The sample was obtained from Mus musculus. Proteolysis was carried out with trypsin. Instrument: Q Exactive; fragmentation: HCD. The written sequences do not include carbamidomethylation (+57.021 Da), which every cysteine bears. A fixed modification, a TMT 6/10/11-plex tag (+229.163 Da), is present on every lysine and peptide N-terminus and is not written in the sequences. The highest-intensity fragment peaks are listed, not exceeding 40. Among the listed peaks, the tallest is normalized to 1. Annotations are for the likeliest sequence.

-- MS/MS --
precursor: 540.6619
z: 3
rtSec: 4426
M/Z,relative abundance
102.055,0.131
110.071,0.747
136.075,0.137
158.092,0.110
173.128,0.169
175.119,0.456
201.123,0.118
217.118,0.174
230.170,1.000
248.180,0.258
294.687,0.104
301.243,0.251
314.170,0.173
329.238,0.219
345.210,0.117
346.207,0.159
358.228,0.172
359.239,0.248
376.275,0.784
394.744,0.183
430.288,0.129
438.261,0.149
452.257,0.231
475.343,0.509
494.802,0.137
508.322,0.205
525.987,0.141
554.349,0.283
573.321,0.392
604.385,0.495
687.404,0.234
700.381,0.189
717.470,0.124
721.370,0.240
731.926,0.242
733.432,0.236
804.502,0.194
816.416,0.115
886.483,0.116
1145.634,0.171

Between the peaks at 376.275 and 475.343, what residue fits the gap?
It works out to 99.068, which fits valine (V) (residue mass 99.068).

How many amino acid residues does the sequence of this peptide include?
10 residues in total.

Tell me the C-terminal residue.
K, that is, lysine.

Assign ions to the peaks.
376.275 -> y1+, 475.343 -> y2+, 604.385 -> y3+, 717.470 -> y4+, 359.239 -> y4++, 804.502 -> y5+, 452.257 -> b6++, 1145.634 -> b8+, 573.321 -> b8++, 700.381 -> b4-NH3+, 886.483 -> b6-NH3+, 102.055 -> Imm-E, 230.170 -> cleaved tag

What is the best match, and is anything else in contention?
TRETVSIEVK
Match confidence: very high

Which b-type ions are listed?
b6 and b8.